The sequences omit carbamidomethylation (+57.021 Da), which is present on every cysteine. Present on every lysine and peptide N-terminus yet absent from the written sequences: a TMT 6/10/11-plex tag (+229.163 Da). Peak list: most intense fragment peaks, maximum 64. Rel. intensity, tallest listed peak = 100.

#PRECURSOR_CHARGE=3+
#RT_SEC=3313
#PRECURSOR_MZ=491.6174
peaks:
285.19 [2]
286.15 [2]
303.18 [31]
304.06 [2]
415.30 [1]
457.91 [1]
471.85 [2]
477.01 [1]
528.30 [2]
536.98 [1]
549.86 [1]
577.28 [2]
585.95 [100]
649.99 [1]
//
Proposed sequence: RDTINLLDQR (0.99)
PTMs: only the fixed ones | Theoretical neutral mass: 1471.8310 Da | Precursor error: -0.4 ppm | Intensity explained: 89% | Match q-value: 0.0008 | Measured neutral mass: 1471.830 Da | Order taken from the database: R1-D8, Q9-R10
Peak annotations: 303.18 -> y2 +QR | 585.95 -> b8²⁺ | 286.15 -> y2-NH3

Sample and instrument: Organism(s): Homo sapiens. Recorded for this sample: material: bronchoalveolar lavage fluid supernatant; mixed groups: active TB pretreatment and end of treatment in one TMT set; extract: albumin and IgG depleted, C18 StageTip fractionated peptides; fraction: fraction 4. The proteins underwent trypsin digestion. Run on Orbitrap Fusion Lumos, fragmented with CID. Fragment masses are of low resolution, good to about 0.5 m/z.